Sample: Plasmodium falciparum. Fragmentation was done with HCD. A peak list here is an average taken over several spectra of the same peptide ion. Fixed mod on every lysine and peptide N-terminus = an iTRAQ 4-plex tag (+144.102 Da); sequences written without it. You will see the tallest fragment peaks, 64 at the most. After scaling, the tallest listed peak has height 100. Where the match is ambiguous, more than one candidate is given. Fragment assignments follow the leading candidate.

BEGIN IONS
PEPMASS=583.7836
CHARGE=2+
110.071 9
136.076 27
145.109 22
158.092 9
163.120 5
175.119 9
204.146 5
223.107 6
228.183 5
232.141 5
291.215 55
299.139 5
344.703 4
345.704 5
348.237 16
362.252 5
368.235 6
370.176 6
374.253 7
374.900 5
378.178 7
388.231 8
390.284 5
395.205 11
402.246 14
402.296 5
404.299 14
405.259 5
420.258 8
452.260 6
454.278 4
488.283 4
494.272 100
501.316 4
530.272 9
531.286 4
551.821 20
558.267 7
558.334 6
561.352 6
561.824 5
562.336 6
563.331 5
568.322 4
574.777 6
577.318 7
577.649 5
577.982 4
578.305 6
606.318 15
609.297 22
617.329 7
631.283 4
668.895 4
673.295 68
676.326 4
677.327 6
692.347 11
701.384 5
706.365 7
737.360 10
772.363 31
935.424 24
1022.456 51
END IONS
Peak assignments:
175.119 y1
494.272 y4
609.297 y5
232.141 b1
395.205 b2
558.267 b3
673.295 b4
772.363 b5
935.424 b6
158.092 y1-NH3
378.178 y3-NH3
204.146 a1
530.272 a3
574.777 precursor-H2O 2+
136.076 imm Y
145.109 cleaved tag
Best match: SYYDVYGR, 99%
Elemental formula: C51[13C]3H75N12[15N]O16
Residues the ladder does not order: none